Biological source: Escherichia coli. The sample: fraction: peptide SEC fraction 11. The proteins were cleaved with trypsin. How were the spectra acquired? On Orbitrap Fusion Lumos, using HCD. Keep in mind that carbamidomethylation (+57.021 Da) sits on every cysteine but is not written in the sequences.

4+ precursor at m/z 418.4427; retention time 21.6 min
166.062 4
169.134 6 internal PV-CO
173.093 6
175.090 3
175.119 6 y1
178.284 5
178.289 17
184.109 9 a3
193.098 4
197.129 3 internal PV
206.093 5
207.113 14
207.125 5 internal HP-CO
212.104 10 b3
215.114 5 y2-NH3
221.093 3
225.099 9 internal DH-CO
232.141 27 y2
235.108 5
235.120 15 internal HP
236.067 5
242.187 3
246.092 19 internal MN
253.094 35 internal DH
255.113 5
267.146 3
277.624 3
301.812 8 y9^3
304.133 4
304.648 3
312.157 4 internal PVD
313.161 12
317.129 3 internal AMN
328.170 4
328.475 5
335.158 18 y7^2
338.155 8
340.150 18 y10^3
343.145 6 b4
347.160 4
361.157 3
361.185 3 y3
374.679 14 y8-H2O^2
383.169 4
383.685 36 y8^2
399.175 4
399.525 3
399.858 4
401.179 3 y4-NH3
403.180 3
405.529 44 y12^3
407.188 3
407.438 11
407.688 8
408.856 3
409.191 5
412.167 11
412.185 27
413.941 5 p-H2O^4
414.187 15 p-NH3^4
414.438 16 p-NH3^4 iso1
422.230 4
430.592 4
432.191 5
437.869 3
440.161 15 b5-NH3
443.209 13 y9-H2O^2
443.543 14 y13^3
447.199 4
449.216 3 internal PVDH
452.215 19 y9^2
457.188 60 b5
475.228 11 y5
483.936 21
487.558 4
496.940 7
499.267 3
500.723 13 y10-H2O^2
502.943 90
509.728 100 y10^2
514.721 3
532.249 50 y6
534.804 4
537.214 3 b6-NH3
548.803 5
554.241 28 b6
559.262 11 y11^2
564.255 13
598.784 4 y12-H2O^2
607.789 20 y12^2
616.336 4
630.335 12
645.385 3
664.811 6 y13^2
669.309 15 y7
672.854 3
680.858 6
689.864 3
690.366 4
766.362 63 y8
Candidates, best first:
1. GT[Dehydrated]AMNPVDHPHGGGEGR [85%]
Modifications: dehydration on T2
Elemental formula: C68H103N25O23S
Calculated monoisotopic mass: 1669.7379 Da
Matched intensity: 65%
Observed mass: 1669.742 Da